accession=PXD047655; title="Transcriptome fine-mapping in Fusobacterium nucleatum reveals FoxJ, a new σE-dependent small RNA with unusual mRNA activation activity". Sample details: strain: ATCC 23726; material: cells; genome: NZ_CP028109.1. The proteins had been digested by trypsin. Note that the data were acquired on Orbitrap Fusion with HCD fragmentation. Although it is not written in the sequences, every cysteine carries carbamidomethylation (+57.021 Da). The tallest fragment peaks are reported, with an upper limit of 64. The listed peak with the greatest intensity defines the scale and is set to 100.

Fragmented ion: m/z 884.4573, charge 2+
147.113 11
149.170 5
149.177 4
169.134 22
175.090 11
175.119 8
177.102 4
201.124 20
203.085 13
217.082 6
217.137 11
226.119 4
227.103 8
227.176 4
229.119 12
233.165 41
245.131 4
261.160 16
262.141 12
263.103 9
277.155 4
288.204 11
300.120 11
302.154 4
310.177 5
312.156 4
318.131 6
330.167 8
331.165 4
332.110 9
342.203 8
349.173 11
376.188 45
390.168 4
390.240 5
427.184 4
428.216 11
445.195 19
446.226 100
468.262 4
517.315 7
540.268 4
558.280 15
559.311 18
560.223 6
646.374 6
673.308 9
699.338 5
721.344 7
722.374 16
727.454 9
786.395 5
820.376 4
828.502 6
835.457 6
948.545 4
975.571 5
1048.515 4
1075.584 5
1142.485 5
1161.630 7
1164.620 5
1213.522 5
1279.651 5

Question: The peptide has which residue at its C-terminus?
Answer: K = lysine.

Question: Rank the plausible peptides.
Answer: LFDIDTDLIYLPSDK
Certainty: 0.99

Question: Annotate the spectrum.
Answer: y1 = 147.113, y2 = 262.141, y3 = 349.173, y4 = 446.226, y5 = 559.311, y6 = 722.374, y7 = 835.457, y8 = 948.545, y10 = 1164.620, y11 = 1279.651, b2 = 261.160, b3 = 376.188, b7 = 820.376, y3-H2O = 331.165, y4-H2O = 428.216, a2 = 233.165, int(DI-CO) = 201.124, int(DT) = 217.082, int(LI) = 227.176, int(DI) = 229.119, int(FD) = 263.103, int(IY) = 277.155, int(PSD) = 300.120, int(IDT-H2O) = 312.156, int(IDT) = 330.167, int(DTD) = 332.110, int(DLI) = 342.203, int(LIY) = 390.240, int(DIDT) = 445.195

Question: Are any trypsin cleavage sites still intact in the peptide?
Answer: None.

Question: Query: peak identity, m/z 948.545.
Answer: It is y8 at m/z 948.545: the last 8 residues (LIYLPSDK), charge 1+.